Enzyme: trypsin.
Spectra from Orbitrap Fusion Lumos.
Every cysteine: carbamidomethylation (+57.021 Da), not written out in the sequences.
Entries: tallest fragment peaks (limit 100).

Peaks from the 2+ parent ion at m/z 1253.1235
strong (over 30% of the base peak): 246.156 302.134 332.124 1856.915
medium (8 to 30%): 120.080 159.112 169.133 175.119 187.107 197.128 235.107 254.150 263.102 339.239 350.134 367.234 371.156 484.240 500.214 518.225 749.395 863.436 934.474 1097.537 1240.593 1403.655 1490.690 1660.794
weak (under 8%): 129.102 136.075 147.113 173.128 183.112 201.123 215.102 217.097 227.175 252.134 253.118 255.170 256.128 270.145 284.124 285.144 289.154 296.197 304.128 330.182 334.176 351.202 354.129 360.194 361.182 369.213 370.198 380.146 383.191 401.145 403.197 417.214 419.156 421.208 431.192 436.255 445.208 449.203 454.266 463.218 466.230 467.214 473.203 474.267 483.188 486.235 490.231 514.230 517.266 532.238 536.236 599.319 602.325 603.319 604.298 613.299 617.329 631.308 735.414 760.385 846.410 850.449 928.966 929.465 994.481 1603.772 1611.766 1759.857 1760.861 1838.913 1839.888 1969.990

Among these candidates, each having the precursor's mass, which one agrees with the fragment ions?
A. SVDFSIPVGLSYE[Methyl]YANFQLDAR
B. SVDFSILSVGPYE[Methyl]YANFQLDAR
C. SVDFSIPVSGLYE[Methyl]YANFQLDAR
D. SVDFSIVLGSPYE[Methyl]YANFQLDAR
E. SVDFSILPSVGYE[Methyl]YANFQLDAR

The answer is SVDFSIPVGLSYE[Methyl]YANFQLDAR, option A. Matched b and y ions: 22 for A, 18 for B, 20 for C, 18 for D and 18 for E.

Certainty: probable, 90%
Peak assignments:
imm F 120.080
imm Y 136.075
a2+ 159.112
int PV-CO 169.133
int SI-CO 173.128
y1+ 175.119
int SI-H2O 183.112
b2+ 187.107
int PV 197.128
int SI 201.123
int VD 215.102
int FS-H2O 217.097
int FS 235.107
y2+ 246.156
int PVG 254.150
int DF 263.102
b3-H2O+ 284.124
b3+ 302.134
int DFS-H2O 332.124
int DFS 350.134
y3+ 361.182
int IPVG 367.234
a4+ 421.208
b4-H2O+ 431.192
b4+ 449.203
int PVGLS 454.266
int DFSI 463.218
y4+ 474.267
b5-H2O+ 518.225
b5+ 536.236
y5+ 602.325
int PVGLSY 617.329
b6-H2O+ 631.308
y6+ 749.395
y7-NH3+ 846.410
y7+ 863.436
y16++ 928.966
y16++ isotope 929.465
y8+ 934.474
y9+ 1097.537
y10+ 1240.593
y11+ 1403.655
y12+ 1490.690
y13+ 1603.772
y14+ 1660.794
y15+ 1759.857
y15+ isotope 1760.861
y16-H2O+ 1838.913
y16-NH3+ 1839.888
y16+ 1856.915
y17+ 1969.990